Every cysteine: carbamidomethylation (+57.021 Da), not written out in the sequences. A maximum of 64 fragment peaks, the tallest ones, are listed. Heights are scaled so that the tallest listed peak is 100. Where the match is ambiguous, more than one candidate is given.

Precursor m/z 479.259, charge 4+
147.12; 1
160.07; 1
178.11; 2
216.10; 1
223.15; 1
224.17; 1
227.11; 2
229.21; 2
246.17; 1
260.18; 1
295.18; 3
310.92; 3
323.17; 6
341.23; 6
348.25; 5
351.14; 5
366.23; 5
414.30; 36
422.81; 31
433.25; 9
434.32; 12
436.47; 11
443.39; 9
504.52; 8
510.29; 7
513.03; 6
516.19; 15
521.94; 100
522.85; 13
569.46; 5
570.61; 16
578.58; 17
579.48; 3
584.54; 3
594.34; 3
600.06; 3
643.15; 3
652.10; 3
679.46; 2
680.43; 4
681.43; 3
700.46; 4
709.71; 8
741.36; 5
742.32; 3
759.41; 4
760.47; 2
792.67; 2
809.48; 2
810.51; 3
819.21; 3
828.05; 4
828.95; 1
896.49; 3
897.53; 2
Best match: (ac)-YYKDFLSQGVRPSALK
Assignment confidence: 0.85
Modified residues: acetylation on the N-terminus; Theoretical neutral mass: 1913.0047 Da; Intensity explained: 55%; Cleavages seen: 8 of 15; Observed mass: 1913.007 Da; Order not shown by the fragments: K3-D4, S7-Q8, G9-S13, L15-K16
Fragment assignments: y10++ at 521.94; y8++ at 414.30; y11++ at 578.58; y15+++ at 570.61; y14+++ at 516.19; b6++ at 436.47; a2 at 341.23; b5-H2O at 741.36; b2-H2O at 351.14; b14++ at 828.05; b5 at 759.41; b4-H2O at 594.34; y12++ at 652.10; b5 isotope at 760.47; a1 at 178.11; b13++ at 792.67

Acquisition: Organism of origin: Arabidopsis thaliana. Peptides were produced with trypsin as the protease. The mass spectrometer used for acquisition was LTQ Orbitrap Velos. Fragments were measured at unit resolution, so match them within 0.5 m/z.